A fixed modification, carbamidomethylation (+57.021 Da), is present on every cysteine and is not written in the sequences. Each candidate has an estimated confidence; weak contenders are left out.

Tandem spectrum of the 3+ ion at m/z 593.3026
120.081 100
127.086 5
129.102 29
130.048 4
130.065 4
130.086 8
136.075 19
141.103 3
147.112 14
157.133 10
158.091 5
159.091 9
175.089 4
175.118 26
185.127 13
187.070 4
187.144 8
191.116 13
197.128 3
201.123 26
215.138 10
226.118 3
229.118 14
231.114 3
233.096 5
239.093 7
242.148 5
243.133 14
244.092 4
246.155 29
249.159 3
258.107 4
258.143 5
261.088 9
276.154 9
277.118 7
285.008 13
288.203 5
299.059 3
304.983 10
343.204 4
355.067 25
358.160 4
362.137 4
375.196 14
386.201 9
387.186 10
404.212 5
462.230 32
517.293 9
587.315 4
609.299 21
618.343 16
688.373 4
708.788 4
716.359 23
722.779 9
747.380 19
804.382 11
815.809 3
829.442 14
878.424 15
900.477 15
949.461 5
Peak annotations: y1-H2O at 129.102 | y2-NH3++ at 130.065 | y1-NH3 at 130.086 | y1 at 147.112 | y2-H2O at 258.143 | y2 at 276.154 | LDE internal at 358.160 | MET internal at 362.137 | y3-H2O at 386.201 | y3-NH3 at 387.186 | y3 at 404.212 | y4 at 517.293 | b5 at 587.315 | y5 at 618.343 | b6 at 716.359 | y6 at 747.380 | b7 at 829.442 | y7 at 878.424 | b8 at 900.477 | y8 at 949.461
Best hit: KVMLDELAMETLQEK - 99%
Modified residues: none
Calculated mass: 1776.9002 Da
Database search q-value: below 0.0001
Protein: GRIP1-associated protein 1 (Gripap1, Q8VD04)
Protein's organism: Mus musculus

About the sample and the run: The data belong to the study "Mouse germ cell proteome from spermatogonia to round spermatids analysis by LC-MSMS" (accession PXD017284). Species sampled: Mus musculus. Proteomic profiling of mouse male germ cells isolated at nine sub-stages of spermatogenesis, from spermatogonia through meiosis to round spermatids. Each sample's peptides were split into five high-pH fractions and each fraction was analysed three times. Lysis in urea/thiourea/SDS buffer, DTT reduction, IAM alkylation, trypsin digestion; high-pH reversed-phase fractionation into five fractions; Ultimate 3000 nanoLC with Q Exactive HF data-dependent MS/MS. Experimental condition: material: male germ cells; fraction: fraction 1. enzyme=trypsin. Tandem mass spectra were obtained on Q Exactive HF by means of HCD fragmentation.